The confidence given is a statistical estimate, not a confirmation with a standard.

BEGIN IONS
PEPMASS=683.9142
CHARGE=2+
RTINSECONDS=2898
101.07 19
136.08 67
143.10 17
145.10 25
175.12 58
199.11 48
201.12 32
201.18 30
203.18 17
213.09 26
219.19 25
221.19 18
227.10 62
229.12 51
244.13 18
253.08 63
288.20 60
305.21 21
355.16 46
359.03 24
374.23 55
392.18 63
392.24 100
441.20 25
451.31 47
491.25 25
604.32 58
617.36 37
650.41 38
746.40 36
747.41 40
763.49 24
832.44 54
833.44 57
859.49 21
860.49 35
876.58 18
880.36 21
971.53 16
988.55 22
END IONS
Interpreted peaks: 451.31 y1; 650.41 y3; 763.49 y4; 876.58 y5; 229.12 b2; 392.18 b3; 491.25 b4; 604.32 b5; 201.12 a2; 101.07 imm(Q); 136.08 imm(Y)
Proposed peptide: DLYVLLAQK[iTRAQ8plex] (prob. 0.99)
PTMs: an iTRAQ 8-plex tag on K9
Elemental formula: C57[13C]7H107N14[15N]O17
Calculated monoisotopic mass: 1365.8175 Da
Precursor mass error: -2.6 ppm
Explained intensity: 29%
Bonds covered: 6 of 8
Neutral mass: 1365.814 Da
Order not fixed by the main ion series: D1-L2, A7-Q8

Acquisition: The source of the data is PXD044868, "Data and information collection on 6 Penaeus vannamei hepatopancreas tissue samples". The origin of the sample is Penaeus vannamei. Conditions of this sample: material: hepatopancreas; treatment: white spot syndrome virus infection; time: 12 h post infection. Peptides were produced with trypsin as the protease. Measurements were performed with Q Exactive HF as the instrument.